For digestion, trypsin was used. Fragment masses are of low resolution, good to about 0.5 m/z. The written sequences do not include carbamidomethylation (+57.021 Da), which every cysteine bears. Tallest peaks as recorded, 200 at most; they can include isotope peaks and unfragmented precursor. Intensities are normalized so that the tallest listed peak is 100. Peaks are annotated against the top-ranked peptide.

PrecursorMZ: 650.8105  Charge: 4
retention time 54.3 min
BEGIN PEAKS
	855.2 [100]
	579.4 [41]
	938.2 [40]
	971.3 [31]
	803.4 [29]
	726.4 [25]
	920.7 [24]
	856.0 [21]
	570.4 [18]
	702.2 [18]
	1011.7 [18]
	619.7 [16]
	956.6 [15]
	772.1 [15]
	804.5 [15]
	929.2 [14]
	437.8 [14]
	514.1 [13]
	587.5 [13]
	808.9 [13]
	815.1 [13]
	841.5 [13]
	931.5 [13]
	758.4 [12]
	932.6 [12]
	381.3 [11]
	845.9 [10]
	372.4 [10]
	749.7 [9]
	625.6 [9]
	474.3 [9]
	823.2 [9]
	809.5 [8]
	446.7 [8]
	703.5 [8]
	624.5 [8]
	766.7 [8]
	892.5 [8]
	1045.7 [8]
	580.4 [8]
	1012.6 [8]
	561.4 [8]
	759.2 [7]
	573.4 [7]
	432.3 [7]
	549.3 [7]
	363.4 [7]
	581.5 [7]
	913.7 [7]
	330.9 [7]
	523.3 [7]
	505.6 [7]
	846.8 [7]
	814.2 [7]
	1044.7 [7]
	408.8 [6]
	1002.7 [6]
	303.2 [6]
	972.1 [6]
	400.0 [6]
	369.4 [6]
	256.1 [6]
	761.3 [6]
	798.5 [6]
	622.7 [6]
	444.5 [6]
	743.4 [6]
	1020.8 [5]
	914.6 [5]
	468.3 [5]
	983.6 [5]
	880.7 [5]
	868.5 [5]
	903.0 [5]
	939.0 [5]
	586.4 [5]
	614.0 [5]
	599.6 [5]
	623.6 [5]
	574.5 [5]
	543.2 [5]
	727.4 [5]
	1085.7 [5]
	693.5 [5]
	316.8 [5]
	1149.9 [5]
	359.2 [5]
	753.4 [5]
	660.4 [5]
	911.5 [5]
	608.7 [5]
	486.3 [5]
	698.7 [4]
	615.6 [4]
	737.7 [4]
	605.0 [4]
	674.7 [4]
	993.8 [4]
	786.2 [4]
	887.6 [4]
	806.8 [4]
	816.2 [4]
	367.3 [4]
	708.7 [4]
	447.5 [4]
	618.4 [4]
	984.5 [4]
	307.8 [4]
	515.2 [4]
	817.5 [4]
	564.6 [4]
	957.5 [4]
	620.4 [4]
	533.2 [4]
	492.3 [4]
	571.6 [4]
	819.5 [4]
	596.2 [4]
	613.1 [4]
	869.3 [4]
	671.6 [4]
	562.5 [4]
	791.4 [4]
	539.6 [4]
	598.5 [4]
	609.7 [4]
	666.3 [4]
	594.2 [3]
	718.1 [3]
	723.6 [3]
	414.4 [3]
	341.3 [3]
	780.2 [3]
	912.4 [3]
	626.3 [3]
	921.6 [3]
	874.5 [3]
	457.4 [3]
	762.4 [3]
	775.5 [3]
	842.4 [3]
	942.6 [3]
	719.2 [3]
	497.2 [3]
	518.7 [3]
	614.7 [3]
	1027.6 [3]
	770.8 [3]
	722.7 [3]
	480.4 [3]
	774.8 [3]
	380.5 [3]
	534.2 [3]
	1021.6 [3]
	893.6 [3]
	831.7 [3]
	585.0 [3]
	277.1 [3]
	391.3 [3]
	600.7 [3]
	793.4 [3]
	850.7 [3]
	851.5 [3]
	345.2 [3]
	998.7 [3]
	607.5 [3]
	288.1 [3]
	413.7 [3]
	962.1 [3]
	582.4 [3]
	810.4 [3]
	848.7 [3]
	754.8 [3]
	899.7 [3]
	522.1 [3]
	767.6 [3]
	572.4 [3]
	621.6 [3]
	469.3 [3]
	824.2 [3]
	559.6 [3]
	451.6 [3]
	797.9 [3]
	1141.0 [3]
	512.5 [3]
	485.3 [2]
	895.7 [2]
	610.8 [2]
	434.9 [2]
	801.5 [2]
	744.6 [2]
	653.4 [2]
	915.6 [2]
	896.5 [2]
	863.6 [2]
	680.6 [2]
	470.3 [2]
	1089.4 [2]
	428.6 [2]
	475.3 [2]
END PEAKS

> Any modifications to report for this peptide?
None to report.

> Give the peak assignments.
y3 at 303.2, b7++ at 381.3, y4 at 432.3, b8++ at 446.7, y15+++ at 570.4, y5 at 579.4, y5 13C at 580.4, b16+++ at 587.5, b6 at 660.4, b13++ at 702.2, y6 at 726.4, y6 13C at 727.4, b14++ at 758.4, b15++ at 823.2, y7 at 841.5, y7 13C at 842.4, y15++ at 855.2, b8 at 892.5, b8 13C at 893.6, y16++ at 920.7, b17++ at 938.2, y8 at 956.6, y8 13C at 957.5, y17++ at 971.3, b18++ or y18-H2O++ at 1011.7

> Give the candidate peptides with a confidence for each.
GTQHHVTMPARDALEDDFFEVGK
Est. probability: 0.99

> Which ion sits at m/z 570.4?
m/z 570.4 is identified as y15+++, representing the last 15 residues (PARDALEDDFFEVGK), charge 3+.

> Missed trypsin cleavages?
1 altogether: after R11.